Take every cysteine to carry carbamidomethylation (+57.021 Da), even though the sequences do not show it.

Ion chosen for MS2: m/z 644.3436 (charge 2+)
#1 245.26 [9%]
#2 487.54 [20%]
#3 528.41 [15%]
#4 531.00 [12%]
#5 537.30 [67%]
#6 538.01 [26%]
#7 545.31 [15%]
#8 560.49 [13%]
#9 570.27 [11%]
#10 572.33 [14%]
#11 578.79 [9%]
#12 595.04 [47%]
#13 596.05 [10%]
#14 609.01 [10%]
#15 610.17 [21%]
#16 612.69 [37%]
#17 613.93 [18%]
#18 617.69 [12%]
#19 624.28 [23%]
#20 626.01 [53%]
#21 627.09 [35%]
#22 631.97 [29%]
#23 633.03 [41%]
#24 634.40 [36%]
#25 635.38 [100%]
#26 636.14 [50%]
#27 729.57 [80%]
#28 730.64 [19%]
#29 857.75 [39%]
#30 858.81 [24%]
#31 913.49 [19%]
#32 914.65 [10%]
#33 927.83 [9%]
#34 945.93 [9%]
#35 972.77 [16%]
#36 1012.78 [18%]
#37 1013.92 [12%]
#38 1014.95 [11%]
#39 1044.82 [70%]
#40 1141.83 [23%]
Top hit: VDTDKSPGLVEK (secure, 99%)
Modifications: none
Formula: C55H94N14O21
Precursor error: +0.7 ppm
Explained intensity: 35%
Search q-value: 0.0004
Measured neutral mass: 1286.673 Da
Residues whose order the peaks leave open: D2-T3, S6-V10
Interpreted peaks: 729.57 -> y7; 857.75 -> y8; 972.77 -> y9; 595.04 -> y11++; 1012.78 -> b10; 1141.83 -> b11; 635.38 -> precursor-H2O++; 730.64 -> y7 13C; 858.81 -> y8 13C; 1013.92 -> b10 13C

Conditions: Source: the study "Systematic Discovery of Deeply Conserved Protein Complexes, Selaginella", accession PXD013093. Species sampled: Selaginella moellendorffii. Protease used: trypsin. Data were collected on Orbitrap Fusion Lumos. Expect fragment mass errors of up to 0.5 m/z.